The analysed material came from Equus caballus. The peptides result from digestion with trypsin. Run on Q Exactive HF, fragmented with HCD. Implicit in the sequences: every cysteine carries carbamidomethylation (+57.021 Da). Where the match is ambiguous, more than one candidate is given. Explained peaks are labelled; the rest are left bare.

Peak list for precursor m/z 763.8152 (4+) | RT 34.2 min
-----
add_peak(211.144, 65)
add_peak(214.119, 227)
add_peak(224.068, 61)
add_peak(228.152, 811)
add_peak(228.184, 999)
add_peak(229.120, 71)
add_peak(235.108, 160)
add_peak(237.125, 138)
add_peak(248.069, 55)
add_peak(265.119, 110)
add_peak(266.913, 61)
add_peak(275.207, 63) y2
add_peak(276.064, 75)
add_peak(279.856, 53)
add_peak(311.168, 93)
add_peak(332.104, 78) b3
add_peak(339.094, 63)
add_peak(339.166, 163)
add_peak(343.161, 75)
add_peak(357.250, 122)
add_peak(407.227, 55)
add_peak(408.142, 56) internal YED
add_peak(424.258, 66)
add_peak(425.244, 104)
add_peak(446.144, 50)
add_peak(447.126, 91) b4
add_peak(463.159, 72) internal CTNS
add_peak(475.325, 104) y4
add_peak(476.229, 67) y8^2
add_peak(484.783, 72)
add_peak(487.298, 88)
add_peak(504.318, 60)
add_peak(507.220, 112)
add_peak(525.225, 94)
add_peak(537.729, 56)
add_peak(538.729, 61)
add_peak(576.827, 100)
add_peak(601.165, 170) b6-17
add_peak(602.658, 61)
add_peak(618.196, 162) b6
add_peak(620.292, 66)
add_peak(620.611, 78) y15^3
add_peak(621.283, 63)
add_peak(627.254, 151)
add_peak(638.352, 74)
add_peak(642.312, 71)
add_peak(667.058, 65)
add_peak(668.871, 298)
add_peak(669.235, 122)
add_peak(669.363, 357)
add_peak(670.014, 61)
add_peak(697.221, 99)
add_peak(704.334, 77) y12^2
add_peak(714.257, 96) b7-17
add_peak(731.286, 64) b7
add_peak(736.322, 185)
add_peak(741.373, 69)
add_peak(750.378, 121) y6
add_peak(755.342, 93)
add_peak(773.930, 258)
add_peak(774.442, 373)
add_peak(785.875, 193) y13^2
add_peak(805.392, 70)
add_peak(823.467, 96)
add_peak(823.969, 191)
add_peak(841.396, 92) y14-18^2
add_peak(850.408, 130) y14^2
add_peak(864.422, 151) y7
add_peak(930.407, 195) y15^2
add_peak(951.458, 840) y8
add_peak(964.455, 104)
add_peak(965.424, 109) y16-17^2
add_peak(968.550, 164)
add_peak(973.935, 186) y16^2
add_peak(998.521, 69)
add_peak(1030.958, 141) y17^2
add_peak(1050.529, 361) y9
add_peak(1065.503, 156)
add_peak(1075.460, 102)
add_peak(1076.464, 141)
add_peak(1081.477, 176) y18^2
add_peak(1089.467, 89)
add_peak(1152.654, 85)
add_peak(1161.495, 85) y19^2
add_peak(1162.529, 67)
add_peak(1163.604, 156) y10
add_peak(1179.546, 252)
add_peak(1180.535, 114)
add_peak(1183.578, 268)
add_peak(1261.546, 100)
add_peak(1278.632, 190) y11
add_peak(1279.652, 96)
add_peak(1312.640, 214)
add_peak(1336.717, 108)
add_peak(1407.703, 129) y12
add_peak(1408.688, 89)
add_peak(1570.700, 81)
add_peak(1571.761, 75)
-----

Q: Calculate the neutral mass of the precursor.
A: The m/z less the proton mass (1.00728), all multiplied by 4, is 3051.232 Da.

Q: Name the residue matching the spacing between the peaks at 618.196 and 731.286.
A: With a residue mass of 113.084, leucine or isoleucine (L/I) matches the gap of 113.090.

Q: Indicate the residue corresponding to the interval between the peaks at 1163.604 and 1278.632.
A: The difference is 115.028, which corresponds to aspartate (D), residue mass 115.027.

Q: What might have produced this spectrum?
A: GNCDNGLCTNSCEYEDLVSNCDSLKK
Assignment confidence: secure, 99%
Alternative assignments: none close